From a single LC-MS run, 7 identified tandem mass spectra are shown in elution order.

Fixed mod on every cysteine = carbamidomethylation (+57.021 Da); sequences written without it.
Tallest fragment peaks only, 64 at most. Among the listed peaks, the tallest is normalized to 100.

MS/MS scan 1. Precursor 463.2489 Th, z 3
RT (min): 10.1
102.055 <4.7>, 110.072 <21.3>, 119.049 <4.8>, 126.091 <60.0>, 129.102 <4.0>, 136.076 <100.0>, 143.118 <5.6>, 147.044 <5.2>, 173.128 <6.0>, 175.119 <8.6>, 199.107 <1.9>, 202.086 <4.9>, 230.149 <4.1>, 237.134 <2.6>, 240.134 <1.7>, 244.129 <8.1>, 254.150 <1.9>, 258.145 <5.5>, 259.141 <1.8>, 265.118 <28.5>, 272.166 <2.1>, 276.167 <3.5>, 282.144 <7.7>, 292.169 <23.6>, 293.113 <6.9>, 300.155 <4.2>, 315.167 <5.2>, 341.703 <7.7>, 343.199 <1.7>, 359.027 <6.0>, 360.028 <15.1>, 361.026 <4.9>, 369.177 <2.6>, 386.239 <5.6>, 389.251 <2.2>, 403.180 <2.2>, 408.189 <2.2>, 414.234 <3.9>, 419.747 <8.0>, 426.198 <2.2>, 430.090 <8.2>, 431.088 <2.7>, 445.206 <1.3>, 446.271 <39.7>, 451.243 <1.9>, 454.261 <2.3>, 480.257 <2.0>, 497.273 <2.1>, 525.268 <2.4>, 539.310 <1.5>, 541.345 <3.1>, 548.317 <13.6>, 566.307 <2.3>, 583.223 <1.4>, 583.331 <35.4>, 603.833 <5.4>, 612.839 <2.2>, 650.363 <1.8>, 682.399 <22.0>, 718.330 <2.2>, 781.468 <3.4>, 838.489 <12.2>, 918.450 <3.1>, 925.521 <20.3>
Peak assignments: 175.119 y(1), 276.167 y(2), 389.251 y(3), 446.271 y(4), 583.331 y(5), 292.169 y(5)^2+, 682.399 y(6), 341.703 y(6)^2+, 781.468 y(7), 838.489 y(8), 419.747 y(8)^2+, 925.521 y(9), 548.317 y(10)^2+, 612.839 y(11)^2+, 293.113 b(2), 259.141 y(2)-NH3, 566.307 y(5)-NH3, 454.261 y(9)-H2O^2+, 539.310 y(10)-H2O^2+, 603.833 y(11)-H2O^2+, 445.206 b(3)-H2O, 265.118 a(2), 230.149 K[+42.0106]S-CO internal, 237.134 VH internal, 240.134 K[+42.0106]S-H2O internal, 244.129 SGV internal, 258.145 K[+42.0106]S internal, 282.144 EK[+42.0106]-H2O internal, 300.155 EK[+42.0106] internal, 315.167 K[+42.0106]SG internal, 343.199 SGVV internal, 414.234 K[+42.0106]SGV internal, 102.055 imm. E, 110.072 imm. H, 126.091 imm. K(ac)-NH3, 136.076 imm. Y, 143.118 imm. K(ac)
Possible sequences:
1. YEK[+42.0106]SGVVHGLTR (secure, 99%)
Intensity explained: 83%
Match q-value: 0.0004
Source protein: Threonine--tRNA ligase (thrS, Q9L278)
Position in protein: 383-394
Order not shown by the fragments: none

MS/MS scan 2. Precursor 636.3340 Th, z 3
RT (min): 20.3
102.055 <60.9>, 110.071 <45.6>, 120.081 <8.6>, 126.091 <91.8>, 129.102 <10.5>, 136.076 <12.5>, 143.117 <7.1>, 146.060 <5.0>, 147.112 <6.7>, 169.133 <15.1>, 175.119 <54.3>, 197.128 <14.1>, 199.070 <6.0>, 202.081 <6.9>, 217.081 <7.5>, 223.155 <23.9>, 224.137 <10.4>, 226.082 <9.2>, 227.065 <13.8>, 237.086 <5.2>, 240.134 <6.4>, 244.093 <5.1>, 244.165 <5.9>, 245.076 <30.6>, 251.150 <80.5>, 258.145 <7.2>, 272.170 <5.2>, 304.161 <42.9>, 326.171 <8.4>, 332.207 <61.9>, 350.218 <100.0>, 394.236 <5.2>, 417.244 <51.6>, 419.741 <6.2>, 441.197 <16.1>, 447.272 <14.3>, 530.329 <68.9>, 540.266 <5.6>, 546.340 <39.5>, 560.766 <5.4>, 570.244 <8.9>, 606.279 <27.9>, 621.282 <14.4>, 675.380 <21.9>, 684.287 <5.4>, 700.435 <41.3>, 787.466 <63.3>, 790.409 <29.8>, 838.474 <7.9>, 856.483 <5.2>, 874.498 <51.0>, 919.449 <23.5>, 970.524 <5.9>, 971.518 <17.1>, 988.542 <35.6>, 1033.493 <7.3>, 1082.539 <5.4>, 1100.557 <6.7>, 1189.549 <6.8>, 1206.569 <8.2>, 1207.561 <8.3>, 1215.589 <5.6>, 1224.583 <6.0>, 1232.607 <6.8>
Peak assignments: 175.119 y(1), 304.161 y(2), 417.244 y(3), 530.329 y(4), 700.435 y(5), 787.466 y(6), 394.236 y(6)^2+, 874.498 y(7), 988.542 y(8), 1232.607 y(10), 251.150 b(2), 350.218 b(3), 447.272 b(4), 224.137 b(4)^2+, 546.340 b(5), 675.380 b(6), 790.409 b(7), 919.449 b(8), 1033.493 b(9), 560.766 b(10)^2+, 1207.561 b(11), 856.483 y(7)-H2O, 970.524 y(8)-H2O, 971.518 y(8)-NH3, 1100.557 y(9)-NH3, 1215.589 y(10)-NH3, 332.207 b(3)-H2O, 1189.549 b(11)-H2O, 223.155 a(2), 169.133 VP-CO internal, 197.128 VP internal, 202.081 NS internal, 217.081 ED-CO internal, 226.082 EN-H2O internal, 227.065 ED-H2O internal, 240.134 SK[+42.0106]-H2O internal, 244.093 EN internal, 245.076 ED internal, 258.145 SK[+42.0106] internal, 326.171 PVE internal, 441.197 PVED internal, 570.244 PVEDE internal, 684.287 PVEDEN internal, 102.055 imm. E, 110.071 imm. H, 126.091 imm. K(ac)-NH3, 143.117 imm. K(ac)
Possible sequences:
1. HLVPVEDENSSK[+42.0106]LLER (secure, 99%)
Intensity explained: 90%
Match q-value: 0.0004
Source protein: Dihydrolipoyl dehydrogenase (pdhL, Q9S2Q6)
Position in protein: 230-245
Order not shown by the fragments: H1-L2

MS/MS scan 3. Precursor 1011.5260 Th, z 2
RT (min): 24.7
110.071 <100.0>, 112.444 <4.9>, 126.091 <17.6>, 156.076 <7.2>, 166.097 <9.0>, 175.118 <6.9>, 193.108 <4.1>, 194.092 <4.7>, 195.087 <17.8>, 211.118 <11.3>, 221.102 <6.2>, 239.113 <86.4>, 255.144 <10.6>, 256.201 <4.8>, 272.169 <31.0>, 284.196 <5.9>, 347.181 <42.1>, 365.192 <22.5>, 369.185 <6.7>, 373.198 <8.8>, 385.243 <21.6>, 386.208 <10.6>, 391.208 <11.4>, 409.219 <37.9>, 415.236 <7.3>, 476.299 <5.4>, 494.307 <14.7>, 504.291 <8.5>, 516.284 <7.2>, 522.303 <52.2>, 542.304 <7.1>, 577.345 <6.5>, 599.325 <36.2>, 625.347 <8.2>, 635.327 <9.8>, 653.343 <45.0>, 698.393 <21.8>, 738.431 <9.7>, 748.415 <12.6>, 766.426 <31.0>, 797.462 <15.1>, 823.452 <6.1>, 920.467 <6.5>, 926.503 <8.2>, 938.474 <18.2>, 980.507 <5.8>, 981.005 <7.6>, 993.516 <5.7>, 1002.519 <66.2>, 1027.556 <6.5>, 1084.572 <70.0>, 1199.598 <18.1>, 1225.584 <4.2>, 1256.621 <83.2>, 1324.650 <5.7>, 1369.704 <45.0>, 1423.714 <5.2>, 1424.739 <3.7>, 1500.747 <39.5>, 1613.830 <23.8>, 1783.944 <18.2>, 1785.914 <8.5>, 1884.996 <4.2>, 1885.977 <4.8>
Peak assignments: 175.118 y(1), 272.169 y(2), 542.304 y(5), 599.325 y(6), 698.393 y(7), 797.462 y(8), 926.503 y(9), 1027.556 y(10), 1084.572 y(11), 1199.598 y(12), 1256.621 y(13), 1369.704 y(14), 1500.747 y(15), 1613.830 y(16), 1783.944 y(17), 1884.996 y(18), 239.113 b(2), 409.219 b(3), 522.303 b(4), 653.343 b(5), 766.426 b(6), 823.452 b(7), 938.474 b(8), 1225.584 b(11), 1324.650 b(12), 1423.714 b(13), 255.144 y(2)-NH3, 369.185 y(3)-NH3, 221.102 b(2)-H2O, 391.208 b(3)-H2O, 504.291 b(4)-H2O, 635.327 b(5)-H2O, 748.415 b(6)-H2O, 920.467 b(8)-H2O, 211.118 a(2), 494.307 a(4), 625.347 a(5), 738.431 a(6), 1002.519 p-H2O^2+, 256.201 K[+42.0106]L-CO internal, 284.196 K[+42.0106]L internal, 385.243 TK[+42.0106]L internal, 415.236 K[+42.0106]LM internal, 516.284 TK[+42.0106]LM internal, 110.071 imm. H, 126.091 imm. K(ac)-NH3
Possible sequences:
1. HTK[+42.0106]LMLGDGTEVVGGVNPR (secure, 99%)
Intensity explained: 86%
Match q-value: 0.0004
Source protein: Succinate--CoA ligase [ADP-forming] subunit alpha (sucD, Q9KY55)
Position in protein: 24-42
Order not shown by the fragments: G15-N17

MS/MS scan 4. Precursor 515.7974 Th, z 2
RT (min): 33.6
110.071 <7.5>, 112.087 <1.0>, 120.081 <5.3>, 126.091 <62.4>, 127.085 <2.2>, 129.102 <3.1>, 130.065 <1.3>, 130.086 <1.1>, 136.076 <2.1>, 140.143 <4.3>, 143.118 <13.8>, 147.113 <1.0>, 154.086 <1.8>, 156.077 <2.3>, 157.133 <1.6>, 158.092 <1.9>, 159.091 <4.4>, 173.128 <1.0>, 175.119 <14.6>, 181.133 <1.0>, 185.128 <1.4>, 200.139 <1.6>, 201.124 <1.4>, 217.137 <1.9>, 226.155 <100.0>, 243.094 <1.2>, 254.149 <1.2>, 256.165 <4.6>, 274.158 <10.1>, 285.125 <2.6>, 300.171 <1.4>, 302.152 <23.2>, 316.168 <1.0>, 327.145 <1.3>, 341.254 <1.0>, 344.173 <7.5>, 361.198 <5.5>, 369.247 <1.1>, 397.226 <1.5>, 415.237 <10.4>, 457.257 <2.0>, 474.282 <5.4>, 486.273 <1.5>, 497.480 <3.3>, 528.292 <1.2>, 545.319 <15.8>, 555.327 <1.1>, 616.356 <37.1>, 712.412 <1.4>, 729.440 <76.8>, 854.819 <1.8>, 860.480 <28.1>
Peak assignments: 175.119 y(1), 361.198 y(2), 474.282 y(3), 545.319 y(4), 616.356 y(5), 729.440 y(6), 860.480 y(7), 302.152 b(2), 415.237 b(3), 486.273 b(4), 158.092 y(1)-NH3, 344.173 y(2)-NH3, 457.257 y(3)-NH3, 528.292 y(4)-NH3, 300.171 y(5)-NH3^2+, 712.412 y(6)-NH3, 285.125 b(2)-NH3, 397.226 b(3)-H2O, 143.118 a(1), 274.158 a(2), 157.133 LA-CO internal, 185.128 LA internal, 256.165 LAA internal, 316.168 MLA internal, 369.247 LAAL internal, 112.087 imm. R-NH3, 126.091 imm. K(ac)-NH3, 159.091 imm. W
Possible sequences:
1. K[+42.0106]MLAALWR (secure, 99%)
Intensity explained: 69%
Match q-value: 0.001
Source protein: Uncharacterized protein (desD, Q9L069)
Position in protein: 366-373
Order not shown by the fragments: none

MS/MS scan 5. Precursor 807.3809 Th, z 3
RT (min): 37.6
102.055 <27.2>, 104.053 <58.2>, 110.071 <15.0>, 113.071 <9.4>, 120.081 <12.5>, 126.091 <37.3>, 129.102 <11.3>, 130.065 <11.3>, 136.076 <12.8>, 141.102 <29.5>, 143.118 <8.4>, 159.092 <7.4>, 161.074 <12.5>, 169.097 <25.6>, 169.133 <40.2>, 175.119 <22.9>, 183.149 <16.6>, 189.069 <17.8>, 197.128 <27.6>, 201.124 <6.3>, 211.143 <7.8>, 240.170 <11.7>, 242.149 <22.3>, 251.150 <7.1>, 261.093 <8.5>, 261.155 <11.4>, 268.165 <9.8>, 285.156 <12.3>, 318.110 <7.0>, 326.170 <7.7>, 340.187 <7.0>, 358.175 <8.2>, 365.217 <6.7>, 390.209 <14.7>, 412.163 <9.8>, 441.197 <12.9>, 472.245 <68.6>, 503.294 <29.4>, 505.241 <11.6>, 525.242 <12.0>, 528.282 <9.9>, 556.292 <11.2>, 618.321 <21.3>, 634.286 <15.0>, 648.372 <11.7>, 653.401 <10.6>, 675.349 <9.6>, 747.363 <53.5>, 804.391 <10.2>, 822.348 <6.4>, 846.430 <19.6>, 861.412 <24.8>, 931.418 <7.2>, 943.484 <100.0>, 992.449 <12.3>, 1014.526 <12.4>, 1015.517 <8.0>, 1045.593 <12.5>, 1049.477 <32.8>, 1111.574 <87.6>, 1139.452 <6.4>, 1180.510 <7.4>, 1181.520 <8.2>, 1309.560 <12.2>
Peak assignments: 175.119 y(1), 390.209 y(4), 503.294 y(5), 618.321 y(6), 747.363 y(7), 846.430 y(8), 943.484 y(9), 472.245 y(9)^2+, 1014.526 y(10), 1111.574 y(11), 556.292 y(11)^2+, 268.165 b(2), 365.217 b(3), 528.282 b(4), 675.349 b(5), 804.391 b(6), 861.412 b(7), 992.449 b(8), 1049.477 b(9), 525.242 b(9)^2+, 1180.510 b(10), 1309.560 b(11), 143.118 a(1), 240.170 a(2), 141.102 PA-CO internal, 161.074 GM-CO internal, 169.097 PA internal, 169.133 PV-CO internal, 189.069 GM internal, 197.128 PV internal, 201.124 IS internal, 261.093 ME internal, 318.110 EGM internal, 326.170 PVE internal, 358.175 PPY internal, 441.197 PVED internal, 505.241 PPYF internal, 634.286 PPYFE internal, 102.055 imm. E, 104.053 imm. M, 120.081 imm. F, 126.091 imm. K(ac)-NH3, 136.076 imm. Y, 1181.520 b(10) isotope
Possible sequences:
1. K[+42.0106]PPYFEGMGMEPAPVEDISGAR (secure, 98%)
Intensity explained: 82%
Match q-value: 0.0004
Source protein: Aconitate hydratase (sacA, Q7AKF3)
Position in protein: 653-674
Order not shown by the fragments: K1-P2, S19-A21

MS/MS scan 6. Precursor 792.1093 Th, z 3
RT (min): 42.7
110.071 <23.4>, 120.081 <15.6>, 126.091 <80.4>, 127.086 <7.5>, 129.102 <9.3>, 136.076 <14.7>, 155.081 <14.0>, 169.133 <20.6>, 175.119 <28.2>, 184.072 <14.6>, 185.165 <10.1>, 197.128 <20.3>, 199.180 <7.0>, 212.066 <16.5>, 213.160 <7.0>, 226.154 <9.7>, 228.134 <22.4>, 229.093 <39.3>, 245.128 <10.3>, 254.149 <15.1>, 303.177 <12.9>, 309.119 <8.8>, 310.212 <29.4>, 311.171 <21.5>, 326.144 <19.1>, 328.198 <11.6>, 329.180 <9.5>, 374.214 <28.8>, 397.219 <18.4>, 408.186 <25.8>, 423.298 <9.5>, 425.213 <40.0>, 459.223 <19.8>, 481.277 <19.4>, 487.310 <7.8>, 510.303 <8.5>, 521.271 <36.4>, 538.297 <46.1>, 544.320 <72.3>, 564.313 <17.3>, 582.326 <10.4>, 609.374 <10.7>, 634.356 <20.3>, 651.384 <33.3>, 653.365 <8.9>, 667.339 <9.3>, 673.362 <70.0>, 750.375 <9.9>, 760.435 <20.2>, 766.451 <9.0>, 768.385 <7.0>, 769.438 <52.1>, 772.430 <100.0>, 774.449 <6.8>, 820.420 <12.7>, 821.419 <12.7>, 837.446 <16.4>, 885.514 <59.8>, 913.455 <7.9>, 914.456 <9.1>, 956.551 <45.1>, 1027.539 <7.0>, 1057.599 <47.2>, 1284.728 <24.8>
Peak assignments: 175.119 y(1), 303.177 y(2), 374.214 y(3), 544.320 y(5), 673.362 y(6), 772.430 y(7), 885.514 y(8), 956.551 y(9), 1057.599 y(10), 1284.728 y(12), 769.438 y(15)^2+, 229.093 b(2), 326.144 b(3), 425.213 b(4), 538.297 b(5), 651.384 b(6), 837.446 b(8), 760.435 y(15)-H2O^2+, 212.066 b(2)-NH3, 309.119 b(3)-NH3, 408.186 b(4)-NH3, 521.271 b(5)-NH3, 634.356 b(6)-NH3, 820.420 b(8)-NH3, 397.219 a(4), 510.303 a(5), 127.086 PG-CO internal, 155.081 PG internal, 169.133 PV-CO internal, 185.165 VL-CO internal, 197.128 PV internal, 213.160 VL internal, 228.134 GK[+42.0106] internal, 254.149 PGV internal, 310.212 PVL internal, 311.171 NPV internal, 329.180 GK[+42.0106]T internal, 423.298 PVLI internal, 481.277 PGVGK[+42.0106] internal, 582.326 PGVGK[+42.0106]T internal, 126.091 imm. K(ac)-NH3, 821.419 b(8)-NH3 isotope
Possible sequences:
1. NNPVLIGEPGVGK[+42.0106]TAIVEGLAQR (secure, 99%)
Intensity explained: 83%
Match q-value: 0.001
Source protein: Chaperone (SCO7523, Q93IZ7)
Position in protein: 233-255
Order not shown by the fragments: G7-E8, P9-V11, G12-K13, G19-L20

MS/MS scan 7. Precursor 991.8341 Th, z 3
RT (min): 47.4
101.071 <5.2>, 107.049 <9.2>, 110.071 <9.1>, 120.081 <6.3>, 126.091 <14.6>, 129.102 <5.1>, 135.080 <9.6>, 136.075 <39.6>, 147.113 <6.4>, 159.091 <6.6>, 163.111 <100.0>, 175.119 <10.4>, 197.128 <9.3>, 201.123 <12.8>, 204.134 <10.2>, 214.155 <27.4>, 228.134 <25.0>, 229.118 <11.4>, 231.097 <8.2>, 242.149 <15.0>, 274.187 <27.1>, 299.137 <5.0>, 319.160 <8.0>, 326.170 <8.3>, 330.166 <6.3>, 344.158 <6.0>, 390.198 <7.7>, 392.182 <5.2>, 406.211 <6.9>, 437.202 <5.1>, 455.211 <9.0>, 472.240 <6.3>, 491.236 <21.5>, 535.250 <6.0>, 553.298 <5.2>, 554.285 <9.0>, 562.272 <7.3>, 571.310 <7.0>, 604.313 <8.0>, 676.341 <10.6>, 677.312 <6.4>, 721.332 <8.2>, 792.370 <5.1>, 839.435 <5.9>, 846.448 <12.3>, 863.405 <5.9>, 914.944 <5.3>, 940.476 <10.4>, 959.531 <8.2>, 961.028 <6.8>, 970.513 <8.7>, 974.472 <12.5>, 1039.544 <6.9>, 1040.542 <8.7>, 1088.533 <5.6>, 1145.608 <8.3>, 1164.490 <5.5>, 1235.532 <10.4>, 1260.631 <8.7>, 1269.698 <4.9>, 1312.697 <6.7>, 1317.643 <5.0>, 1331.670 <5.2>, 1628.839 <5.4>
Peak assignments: 175.119 y(1), 274.187 y(2), 676.341 y(5), 846.448 y(6), 959.531 y(7), 1145.608 y(8), 1260.631 y(9), 1331.670 y(10), 1628.839 y(13), 228.134 b(3), 914.944 b(18)^2+, 110.071 imm. H, 126.091 imm. K(ac)-NH3, 159.091 imm. W
Possible sequences:
1. GGLLNEDVHSVHSPSLADWLK[+42.0106]TWDVR (probable, 90%)
Intensity explained: 23%
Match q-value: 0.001
Source protein: Dihydroxy-acid dehydratase (ilvD, O69198)
Position in protein: 347-372
Order not shown by the fragments: G1-L3, L4-S13, P14-L16, T22-D24

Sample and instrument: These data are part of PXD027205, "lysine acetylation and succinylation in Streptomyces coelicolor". The sample material stems from Streptomyces coelicolor. The study maps lysine acetylation and succinylation in Streptomyces coelicolor and tests how deleting the sirtuin-type deacylases CobB1 and CobB2 changes them. Wild type was profiled for the acetylome, and wild type, ∆SccobB1 and ∆SccobB2 were quantified in three biological replicates after antibody enrichment of acetylated or succinylated peptides. Mycelium from TSB with 50 mM glucose was lysed in urea buffer with deacetylase inhibitors, TCA-precipitated and trypsin-digested. Acetyl- or succinyl-lysine peptides were enriched with antibody beads and run by nanoLC-MS/MS, data-dependent top 20, on a Q Exactive Orbitrap. Recorded for this sample: strain: M145; material: mycelium cells; medium: TSB with 50 mM glucose; time: log phase, 2 days. Protease for the digest: trypsin. Note that the data were acquired on Q Exactive HF-X with HCD fragmentation.